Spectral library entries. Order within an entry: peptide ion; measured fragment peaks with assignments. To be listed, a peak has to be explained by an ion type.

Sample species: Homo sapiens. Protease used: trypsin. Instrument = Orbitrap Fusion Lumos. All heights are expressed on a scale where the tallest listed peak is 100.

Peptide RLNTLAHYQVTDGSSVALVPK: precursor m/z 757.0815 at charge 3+
110.071 20 imm(H)
129.102 26 y1-H2O
136.076 17 imm(Y)
147.113 24 y1
226.155 21 y2-H2O
244.165 100 y2
403.734 50 b7^2
485.266 18 b8^2
549.295 39 b9^2
549.796 49 b9^2 13C
598.834 18 b10^2
669.405 33 b6
726.866 12 b13-NH3^2
735.378 19 b13^2
751.071 13 precursor-H2O^3
806.462 15 b7
813.407 33 b15-H2O^2
813.907 53 b15-H2O^2 13C
822.411 31 b15^2
822.915 48 b15^2 13C
862.943 25 b16-H2O^2
863.443 34 b16-H2O^2 13C
907.462 33 b17^2
Confidence: 99%

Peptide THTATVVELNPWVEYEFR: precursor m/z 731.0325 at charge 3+
102.055 7 imm(E)
159.092 21 imm(W)
175.119 19 y1
256.144 41 internal-PW-CO
284.139 41 internal-PW
322.188 21 y2
340.162 23 b3
494.237 21 b5-H2O
563.274 33 y8^2
593.304 46 b6-H2O
611.315 54 b6
614.294 33 y4
710.385 43 b7
743.341 21 y5
839.425 60 b8
842.405 100 y6
1028.485 57 y7
1066.555 19 b10
1125.538 85 y8
1126.540 89 y8 13C
Confidence: 99%

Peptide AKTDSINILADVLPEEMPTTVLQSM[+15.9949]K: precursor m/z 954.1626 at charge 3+
129.102 8 y1-H2O
199.107 29 internal-PT
200.139 11 b2
227.102 58 internal-PE
228.134 8 internal-IN
259.092 6 internal-EE
286.139 6 internal-ADV
294.147 7 y2
300.156 20 b6-NH3^2
317.181 10 y3-CH4SO
356.145 100 internal-PEE
381.181 21 y3
399.224 19 internal-LADV
422.232 6 b8^2
445.240 6 y4-CH4SO
459.190 9 internal-EMPT
469.230 6 internal-LPEE
478.773 9 b9^2
487.185 28 internal-PEEM
491.227 6 y4-H2O
509.238 18 y4
510.773 14 y9^2
512.307 12 internal-PTTVL
558.325 15 y5-CH4SO
571.807 8 b11^2
616.330 14 b6
622.321 25 y5
640.365 6 internal-PTTVLQ
721.391 11 y6
721.861 7 y13-CH4SO^2
730.370 18 b7
744.864 6 y13-H2O^2
753.862 23 y13^2
758.442 6 y7-CH4SO
822.438 11 y7
843.457 33 b8
859.489 6 y8-CH4SO
923.484 10 y8
938.527 8 b9-H2O
956.541 80 b9
1002.530 6 y9-H2O
1020.539 96 y9
1027.580 11 b10
1087.586 11 y10-CH4SO
1142.604 50 b11
1151.577 16 y10
1216.621 8 y11-CH4SO
1241.674 28 b12
1280.625 9 y11
1354.759 34 b13
1409.664 6 y12
1442.718 26 y13-CH4SO
1506.718 34 y13
Confidence: 99%

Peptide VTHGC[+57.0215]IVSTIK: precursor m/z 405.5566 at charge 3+
110.072 15 imm(H)
129.103 21 y1-H2O
130.087 24 y1-NH3
147.113 59 y1
242.187 8 y2-H2O
260.197 57 y2
296.136 8 internal-THG
338.183 14 b3
355.118 12 internal-HGC[+57.0215]
361.245 18 y3
395.204 16 b4
430.270 7 y4-H2O
448.277 100 y4
456.167 14 internal-THGC[+57.0215]
507.774 10 y9^2
527.240 23 a5
537.224 7 b5-H2O
547.346 36 y5
555.235 73 b5
640.326 16 a6
668.320 35 b6
877.485 13 y8
Confidence: 99%